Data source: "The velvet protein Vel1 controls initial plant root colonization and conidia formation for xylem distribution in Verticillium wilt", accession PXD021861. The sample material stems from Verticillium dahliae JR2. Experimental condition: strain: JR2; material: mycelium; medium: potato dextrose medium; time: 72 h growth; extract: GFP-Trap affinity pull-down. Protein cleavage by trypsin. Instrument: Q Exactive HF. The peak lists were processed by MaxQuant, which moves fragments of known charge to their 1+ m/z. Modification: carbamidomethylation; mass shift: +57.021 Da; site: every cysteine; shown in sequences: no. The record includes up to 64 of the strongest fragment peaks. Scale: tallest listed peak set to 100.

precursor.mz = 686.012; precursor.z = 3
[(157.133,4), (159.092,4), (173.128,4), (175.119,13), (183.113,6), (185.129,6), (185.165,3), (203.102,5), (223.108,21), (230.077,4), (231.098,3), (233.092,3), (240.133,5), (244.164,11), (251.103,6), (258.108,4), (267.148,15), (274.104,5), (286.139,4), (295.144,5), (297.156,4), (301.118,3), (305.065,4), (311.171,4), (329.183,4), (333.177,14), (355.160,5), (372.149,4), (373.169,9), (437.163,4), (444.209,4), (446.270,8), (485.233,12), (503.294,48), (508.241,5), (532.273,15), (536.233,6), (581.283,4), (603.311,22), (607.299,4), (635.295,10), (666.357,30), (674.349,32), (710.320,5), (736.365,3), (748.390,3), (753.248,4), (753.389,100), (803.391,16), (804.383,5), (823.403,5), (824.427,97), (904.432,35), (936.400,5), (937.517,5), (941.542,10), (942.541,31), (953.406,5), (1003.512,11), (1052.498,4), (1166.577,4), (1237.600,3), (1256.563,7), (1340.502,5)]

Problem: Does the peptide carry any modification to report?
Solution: No, none.

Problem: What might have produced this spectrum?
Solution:
- YSEGVVIAADNLASYGSLAR: probable, 90%

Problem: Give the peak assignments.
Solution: y1 175.119 | y4 446.270 | y5 503.294 | y6 666.357 | y7 753.389 | y8 824.427 | y9 937.517 | y11 1166.577 | y12 1237.600 | b2 251.103 | b4 437.163 | b5 536.233 | b6 635.295 | b7 748.390 | y7-NH3 736.365 | b2-H2O 233.092 | a2 223.108 | a5 508.241 | int. IA-CO 157.133 | int. IA 185.129 | int. DN 230.077 | int. AAD 258.108 | int. SEG 274.104 | int. EGV 286.139 | int. GSLA 329.183 | int. AADN 372.149 | int. SEGV 373.169

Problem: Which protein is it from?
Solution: Proteasome subunit beta (BJF96_g2146, A0A2J8CBR0), residues 48 to 67.

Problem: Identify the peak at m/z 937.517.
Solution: m/z 937.517 corresponds to y9, i.e. the last 9 residues (LASYGSLAR), charge 1+.